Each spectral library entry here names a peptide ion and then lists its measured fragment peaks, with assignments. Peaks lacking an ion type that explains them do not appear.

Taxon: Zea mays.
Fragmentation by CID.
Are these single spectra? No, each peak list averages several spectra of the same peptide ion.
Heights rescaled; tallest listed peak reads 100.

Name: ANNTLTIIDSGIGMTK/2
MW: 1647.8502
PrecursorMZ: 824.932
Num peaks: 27
300.124 13 b3
383.161 25 b4-H2O
384.147 13 b4-NH3
401.171 41 b4
436.215 23 y4
496.244 38 b5-H2O
514.254 31 b5
597.290 27 b6-H2O
598.280 24 b6-NH3
606.319 17 y6
615.299 27 b6
666.353 7 y13-H2O^2
693.350 48 y7
710.373 30 b7-H2O
711.366 26 b7-H2O 13C
723.377 7 y14-H2O^2
723.876 7 y14-NH3^2
728.382 20 b7
808.375 73 y8
815.915 28 parent-H2O^2
816.414 42 parent-NH3^2
841.466 11 b8
921.459 100 y9
1034.542 55 y10
1135.589 88 y11
1248.671 26 y12
1349.717 8 y13
Reliability: 99%

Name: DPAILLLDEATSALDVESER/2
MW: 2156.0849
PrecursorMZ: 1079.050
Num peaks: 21
266.108 12 b3-H2O
284.115 12 b3
304.156 14 y2
397.202 55 b4
510.293 15 b5
520.229 42 y4
619.289 18 y5
623.368 100 b6
708.450 16 a7
734.322 29 y6
736.450 43 b7
847.398 38 y7
851.480 15 b8
918.444 33 y8
980.524 32 b9
1005.464 43 y9
1006.454 15 y9 13C
1013.024 14 y19-NH3^2
1051.542 20 b10
1177.558 30 y11
1239.630 14 b12
Reliability: 99%

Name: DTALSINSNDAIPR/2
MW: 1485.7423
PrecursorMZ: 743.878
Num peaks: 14
270.104 20 b3-H2O
272.167 31 y2
288.114 26 b3
401.196 21 b4
470.216 28 b5-H2O
488.228 23 b5
571.310 14 y5
685.359 40 y6
686.352 12 y13^2
772.384 34 y7
869.400 12 y8-NH3
886.425 100 y8
999.509 43 y9
1086.540 78 y10
Reliability: 99%

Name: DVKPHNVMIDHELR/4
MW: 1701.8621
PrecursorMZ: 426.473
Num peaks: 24
235.115 17 int(PH)
288.197 25 y2
346.173 11 b6^2
349.156 16 int(PHN)
363.206 12 int(KPH)
382.129 9 int(DHE)
417.238 47 y3
421.872 15 y10^3
448.222 22 y7-H2O^2
454.224 15 y11^3
457.225 15 y7^2
537.268 16 y4-NH3
554.295 84 y4
559.291 15 b5-H2O
577.301 24 b5
579.262 14 int(PHNVM)
632.309 27 y10^2
652.299 18 y5-NH3
669.321 100 y5
680.834 15 y11^2
782.405 63 y6
913.443 51 y7
1012.508 15 y8
1126.552 20 y9
Reliability: 99%